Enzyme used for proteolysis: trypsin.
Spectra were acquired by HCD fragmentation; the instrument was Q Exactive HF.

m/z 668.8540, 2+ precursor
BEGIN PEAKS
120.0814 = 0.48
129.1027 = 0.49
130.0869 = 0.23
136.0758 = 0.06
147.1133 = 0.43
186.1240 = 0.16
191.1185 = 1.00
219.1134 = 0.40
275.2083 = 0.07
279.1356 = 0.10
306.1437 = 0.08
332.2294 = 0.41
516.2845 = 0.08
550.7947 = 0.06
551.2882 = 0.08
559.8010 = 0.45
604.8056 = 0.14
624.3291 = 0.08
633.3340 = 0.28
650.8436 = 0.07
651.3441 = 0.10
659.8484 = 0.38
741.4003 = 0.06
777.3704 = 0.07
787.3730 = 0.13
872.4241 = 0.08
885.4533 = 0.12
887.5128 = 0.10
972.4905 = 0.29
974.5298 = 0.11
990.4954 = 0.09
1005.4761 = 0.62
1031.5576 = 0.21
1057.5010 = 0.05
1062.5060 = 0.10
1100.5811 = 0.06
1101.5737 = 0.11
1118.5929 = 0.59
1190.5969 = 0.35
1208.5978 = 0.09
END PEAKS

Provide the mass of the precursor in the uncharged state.
The m/z less the proton mass (1.00728), all multiplied by 2, is 1335.693 Da.

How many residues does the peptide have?
13 residues long.

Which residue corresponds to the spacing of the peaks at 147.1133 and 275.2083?
A gap of 128.0950 fits lysine (K), residue mass 128.0950.

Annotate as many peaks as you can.
imm F (120.0814); y1-18 (129.1027); y1-17 (130.0869); y1 (147.1133); int. GK (186.1240); a2 (191.1185); b2 (219.1134); y2 (275.2083); b3 (306.1437); y3 (332.2294); y10^2+ (516.2845); y11-18^2+ (550.7947); y11-17^2+ (551.2882); y11^2+ (559.8010); y12-18^2+ (624.3291); y12^2+ (633.3340); precursor-18^2+ (659.8484); b8 (777.3704); y8 (887.5128); b10 (1005.4761); y10 (1031.5576); b11 (1062.5060); y11-18 (1100.5811); y11-17 (1101.5737); y11 (1118.5929); b12 (1190.5969)

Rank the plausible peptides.
AFSGSGNRLDGKK - 99%

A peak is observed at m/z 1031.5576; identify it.
That's y10 at m/z 1031.5576, in other words the last 10 residues (GSGNRLDGKK), charge 1+.

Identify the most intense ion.
You are looking at a2 at m/z 191.1185, which corresponds to the first 2 residues (AF), charge 1+, minus CO.

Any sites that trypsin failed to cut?
Yes, 2: after R8 and K12.

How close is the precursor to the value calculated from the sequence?
The mass error is +2.9 ppm, as the calculated m/z is 668.8520.